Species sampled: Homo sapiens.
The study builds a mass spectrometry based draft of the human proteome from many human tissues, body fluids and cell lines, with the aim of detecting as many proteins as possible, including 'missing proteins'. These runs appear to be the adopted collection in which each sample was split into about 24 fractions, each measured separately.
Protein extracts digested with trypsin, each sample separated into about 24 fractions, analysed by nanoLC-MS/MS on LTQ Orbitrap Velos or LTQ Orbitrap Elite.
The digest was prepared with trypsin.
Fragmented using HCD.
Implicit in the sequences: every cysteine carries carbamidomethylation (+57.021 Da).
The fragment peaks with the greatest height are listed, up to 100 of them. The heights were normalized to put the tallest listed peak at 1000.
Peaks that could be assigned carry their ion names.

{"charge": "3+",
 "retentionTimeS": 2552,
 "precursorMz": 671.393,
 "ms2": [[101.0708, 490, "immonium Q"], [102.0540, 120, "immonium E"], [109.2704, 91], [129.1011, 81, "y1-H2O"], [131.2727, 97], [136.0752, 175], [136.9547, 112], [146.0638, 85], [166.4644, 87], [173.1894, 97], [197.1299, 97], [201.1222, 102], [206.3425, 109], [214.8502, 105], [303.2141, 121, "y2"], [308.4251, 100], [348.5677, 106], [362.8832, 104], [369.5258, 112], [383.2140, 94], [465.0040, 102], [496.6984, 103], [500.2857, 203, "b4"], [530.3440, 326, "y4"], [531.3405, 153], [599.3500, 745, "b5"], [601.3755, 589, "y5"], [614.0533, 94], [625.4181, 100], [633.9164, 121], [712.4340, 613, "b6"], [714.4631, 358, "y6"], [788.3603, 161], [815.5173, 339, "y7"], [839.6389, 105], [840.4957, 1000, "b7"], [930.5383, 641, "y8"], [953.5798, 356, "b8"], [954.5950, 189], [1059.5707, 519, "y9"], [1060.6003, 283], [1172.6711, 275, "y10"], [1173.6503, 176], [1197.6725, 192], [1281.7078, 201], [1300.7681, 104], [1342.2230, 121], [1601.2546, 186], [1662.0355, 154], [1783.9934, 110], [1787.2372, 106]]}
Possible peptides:
#1 LRTEVIQLEDTLAQVRK, probability 99%
Modifications: none
Elemental formula: C87H154N26O28
Bonds covered: 11 of 16